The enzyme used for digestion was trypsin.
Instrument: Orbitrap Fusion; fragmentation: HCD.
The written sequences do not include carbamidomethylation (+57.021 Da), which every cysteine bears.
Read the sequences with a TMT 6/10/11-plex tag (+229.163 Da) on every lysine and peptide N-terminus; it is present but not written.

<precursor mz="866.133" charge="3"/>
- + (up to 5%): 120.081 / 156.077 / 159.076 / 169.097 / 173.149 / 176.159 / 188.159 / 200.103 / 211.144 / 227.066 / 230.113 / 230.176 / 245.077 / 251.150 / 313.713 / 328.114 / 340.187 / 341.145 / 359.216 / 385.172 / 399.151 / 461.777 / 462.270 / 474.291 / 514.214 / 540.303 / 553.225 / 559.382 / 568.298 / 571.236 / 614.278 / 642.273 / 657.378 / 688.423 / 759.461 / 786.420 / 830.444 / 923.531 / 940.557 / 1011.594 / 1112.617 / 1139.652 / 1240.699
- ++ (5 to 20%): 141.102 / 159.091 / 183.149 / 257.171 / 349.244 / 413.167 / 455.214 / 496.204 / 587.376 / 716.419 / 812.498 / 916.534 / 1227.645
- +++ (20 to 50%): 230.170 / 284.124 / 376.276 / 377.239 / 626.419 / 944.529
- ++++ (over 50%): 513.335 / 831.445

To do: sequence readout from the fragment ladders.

Converting the precursor at m/z 866.133 (3+) to neutral mass gives 2595.377 Da.

The y series goes from the C-terminus, and its starting value is water plus a proton (19.018):
y1 376.276: +357.258 = K(+229.16)
y2 513.335: +137.059 = H
y3 626.419: +113.084 = L/I
y4 812.498: +186.079 = W
y5 940.557: +128.059 = Q
y6 1011.594: +71.037 = A
y? 1139.652: +128.058 = possibly Q, or A + G (order not shown)
y? 1240.699: +101.047 = T
What is left from the last y ion to MH+: 1355.69 = a gap, left open

With a proton (1.007) as the starting point, the b ladder from the N-terminus reads:
b1 377.239: +376.232 = F with the terminal +229.16
b2 474.291: +97.052 = P
b3 587.376: +113.085 = L/I
b4 716.419: +129.043 = E
b5 831.445: +115.026 = D
b6 944.529: +113.084 = L/I
b8 1112.617: +168.088 = possibly A + P (order not shown)
b9 1227.645: +115.028 = D

Given the precursor mass, the b ion at 1227.645 and the y ion at 1240.699 break bonds that are 129.05 apart: E

Partial sequence: FPLEDL[168.088]DET[128.058]AQWLHK. Read L as L or I.

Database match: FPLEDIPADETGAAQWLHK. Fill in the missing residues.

168.088 = PA (calculated 168.090)
128.058 = GA (calculated 128.059)
The peptide's calculated mass is 2595.374 Da.

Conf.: near certain, 99%
Peak annotations: b5 at 831.45; y2 at 513.34; b6 at 944.53; tag ion at 230.17; y1 at 376.28; b1 at 377.24; internal-PAD at 284.12; y3 at 626.42; internal-PLED at 455.21; y2(2+) at 257.17; a1 at 349.24; y4 at 812.50; internal-PADE at 413.17; b3 at 587.38; b4 at 716.42; immonium W at 159.09; internal-PL-CO at 183.15; a6 at 916.53; b9 at 1227.65; internal-PA-CO at 141.10; b8 at 1112.62; internal-AQ at 200.10; internal-PA at 169.10; y5 at 940.56; y6 at 1011.59; y5-NH3 at 923.53; internal-ED at 245.08; internal-PL at 211.14; internal-PLE at 340.19; y8 at 1139.65; immonium F at 120.08; y5-NH3(2+) at 462.27; b2 at 474.29; internal-PADET at 514.21; y9 at 1240.70; a3 at 559.38; internal-TG at 159.08; a4 at 688.42; internal-TGA at 230.11; y3(2+) at 313.71; internal-ED-H2O at 227.07; internal-PADETG at 571.24; internal-LH at 251.15; internal-PLEDI at 568.30